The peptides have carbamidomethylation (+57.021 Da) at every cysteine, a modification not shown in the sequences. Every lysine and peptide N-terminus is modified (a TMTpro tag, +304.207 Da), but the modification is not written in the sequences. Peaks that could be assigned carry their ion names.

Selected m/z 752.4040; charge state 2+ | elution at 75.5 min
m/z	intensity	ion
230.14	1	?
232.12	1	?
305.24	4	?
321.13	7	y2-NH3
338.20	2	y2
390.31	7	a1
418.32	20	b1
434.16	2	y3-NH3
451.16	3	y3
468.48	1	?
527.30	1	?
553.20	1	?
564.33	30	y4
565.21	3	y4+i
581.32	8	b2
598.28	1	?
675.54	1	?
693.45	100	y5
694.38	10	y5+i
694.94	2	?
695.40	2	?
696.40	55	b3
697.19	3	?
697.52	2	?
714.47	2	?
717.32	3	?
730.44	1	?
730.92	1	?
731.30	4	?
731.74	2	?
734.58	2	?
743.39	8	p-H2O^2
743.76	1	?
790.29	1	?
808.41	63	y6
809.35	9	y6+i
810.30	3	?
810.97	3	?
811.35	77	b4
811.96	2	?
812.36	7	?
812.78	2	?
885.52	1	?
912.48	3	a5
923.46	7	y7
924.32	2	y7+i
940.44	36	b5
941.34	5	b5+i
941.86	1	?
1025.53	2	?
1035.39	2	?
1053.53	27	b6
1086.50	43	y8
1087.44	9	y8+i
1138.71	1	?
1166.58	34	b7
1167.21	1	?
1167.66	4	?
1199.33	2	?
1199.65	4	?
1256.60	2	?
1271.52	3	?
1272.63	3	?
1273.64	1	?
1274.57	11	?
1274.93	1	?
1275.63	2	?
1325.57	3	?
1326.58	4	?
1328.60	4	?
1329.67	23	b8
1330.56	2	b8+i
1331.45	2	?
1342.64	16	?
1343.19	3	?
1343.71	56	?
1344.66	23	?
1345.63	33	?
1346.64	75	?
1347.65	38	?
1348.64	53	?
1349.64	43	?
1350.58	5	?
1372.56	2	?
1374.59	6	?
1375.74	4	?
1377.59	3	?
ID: LYDDELIYR [0.99]
Modified residues: only the fixed ones
Elemental formula: C63[13C]7H107N13[15N]2O21
Monoisotopic mass: 1502.7941 Da
Mass error: -0.5 ppm
Explained intensity: 56%
Bond coverage: 8 of 8
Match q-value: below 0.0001
Protein's organism: Streptomyces formicae
Observed mass: 1502.793 Da
Order not fixed by the main ion series: none

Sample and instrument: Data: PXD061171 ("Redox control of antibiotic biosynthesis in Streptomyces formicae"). Biological source: Streptomyces formicae. Recorded for this sample: material: whole-cell biomass; medium: SFM agar; time: 5 days growth. Proteins were proteolysed with trypsin. Which instrument and fragmentation? Orbitrap Eclipse and CID. Fragment tolerance: 0.5 m/z.